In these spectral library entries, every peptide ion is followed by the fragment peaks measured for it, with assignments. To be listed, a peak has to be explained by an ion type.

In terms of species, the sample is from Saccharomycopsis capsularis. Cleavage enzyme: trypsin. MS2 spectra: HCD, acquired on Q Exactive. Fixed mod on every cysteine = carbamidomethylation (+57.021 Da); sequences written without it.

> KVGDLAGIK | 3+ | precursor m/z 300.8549
513.299 9 <b5>
485.306 9 <a5>
484.311 15 <y5-NH3>
400.217 24 <b4>
388.253 14 <y4>
383.187 5 <b4-NH3>
382.206 5 <b4-H2O>
317.217 31 <y3>
285.189 4 <b3>
272.122 5 <VGD internal>
260.195 29 <y2>
242.185 6 <y2-H2O>
229.117 14 <DL internal>
201.122 29 <DL-CO internal>
171.112 4 <GI internal>
147.112 100 <y1>
143.117 29 <GI-CO internal>
130.086 63 <y1-NH3>
129.102 67 <y1-H2O>
How sure: 99%